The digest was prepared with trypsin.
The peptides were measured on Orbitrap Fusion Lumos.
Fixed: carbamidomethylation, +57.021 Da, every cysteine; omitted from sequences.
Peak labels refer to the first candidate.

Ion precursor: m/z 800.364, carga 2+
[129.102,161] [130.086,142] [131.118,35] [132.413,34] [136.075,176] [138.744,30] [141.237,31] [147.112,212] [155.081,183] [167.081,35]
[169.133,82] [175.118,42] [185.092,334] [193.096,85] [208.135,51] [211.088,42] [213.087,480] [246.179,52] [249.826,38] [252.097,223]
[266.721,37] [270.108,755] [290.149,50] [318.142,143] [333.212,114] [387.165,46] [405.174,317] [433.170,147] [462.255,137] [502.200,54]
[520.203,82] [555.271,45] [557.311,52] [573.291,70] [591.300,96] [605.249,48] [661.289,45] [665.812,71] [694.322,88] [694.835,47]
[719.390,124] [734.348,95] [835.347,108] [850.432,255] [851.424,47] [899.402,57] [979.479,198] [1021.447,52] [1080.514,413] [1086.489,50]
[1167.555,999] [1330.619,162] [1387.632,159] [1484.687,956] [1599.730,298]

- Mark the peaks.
  147.112 y1+; 246.179 y2+; 333.212 y3+; 462.255 y4+; 591.300 y5+; 719.390 y6+; 850.432 y7+; 979.479 y8+; 1080.514 y9+; 1167.555 y10+; 1330.619 y11+; 665.812 y11++; 1387.632 y12+; 694.322 y12++; 1484.687 y13+; 213.087 b2+; 270.108 b3+; 433.170 b4+; 520.203 b5+; 129.102 y1-H2O+; 130.086 y1-NH3+; 573.291 y5-H2O+; 252.097 b3-H2O+; 185.092 a2+; 405.174 a4+; 155.081 int(PG); 318.142 int(PGY); 136.075 imm. Y

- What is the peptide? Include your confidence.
  DPGYSTEMKEESVK
Probability: 99%
Alternatives: nothing close

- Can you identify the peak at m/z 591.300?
  m/z: 591.300 | Ion: y5+ | Description: the last 5 residues (EESVK), charge 1+

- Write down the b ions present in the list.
  b2, b3, b4 and b5.

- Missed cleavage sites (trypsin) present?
  The count is 1, after K9.